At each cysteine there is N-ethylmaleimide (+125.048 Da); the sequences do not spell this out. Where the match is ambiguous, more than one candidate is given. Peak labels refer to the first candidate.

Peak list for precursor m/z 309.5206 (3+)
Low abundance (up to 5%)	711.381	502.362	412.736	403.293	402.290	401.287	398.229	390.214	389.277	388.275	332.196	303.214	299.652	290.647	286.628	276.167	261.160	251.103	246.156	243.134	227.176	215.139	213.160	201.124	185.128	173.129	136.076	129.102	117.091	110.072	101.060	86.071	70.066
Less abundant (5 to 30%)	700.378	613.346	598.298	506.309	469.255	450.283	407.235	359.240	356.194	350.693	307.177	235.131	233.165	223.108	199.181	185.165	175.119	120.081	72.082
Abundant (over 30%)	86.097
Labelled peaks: y1 (175.119); y2 (303.214); y3 (450.283); y4 (613.346); y4^2 (307.177); y5 (700.378); y5^2 (350.693); y6^2 (407.235); b2 (227.176); y6-H2O^2 (398.229); a2 (199.181); internal LS-CO (173.129); internal LS (201.124); internal SY-CO (223.108); internal SY (251.103); Imm-L/I (86.097); Imm-F (120.081); Imm-Y (136.076)
Candidate peptides:
1. LLSYFKR (very strong, 99%)
Chemical formula: C45H71N11O10
Error: +1.5 ppm
Bond coverage: 6 of 6
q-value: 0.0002
From protein: Serine/threonine-protein kinase polo (polo, P52304)
Protein positions: 459-465
Species: Drosophila melanogaster
Neutral mass: 925.540 Da
Order not fixed by the main ion series: none

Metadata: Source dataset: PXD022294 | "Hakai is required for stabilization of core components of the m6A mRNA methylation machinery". Derived from Drosophila melanogaster. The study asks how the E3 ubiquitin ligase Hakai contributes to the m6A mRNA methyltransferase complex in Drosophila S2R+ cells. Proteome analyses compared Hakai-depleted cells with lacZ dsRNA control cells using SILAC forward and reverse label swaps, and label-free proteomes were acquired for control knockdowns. Sample details: strain: S2R+; material: cells; silac mix: Hakai knockdown (heavy) vs lacZ control knockdown (light), forward. Digest: trypsin. The spectra come from Q Exactive Plus, and fragmentation was by HCD.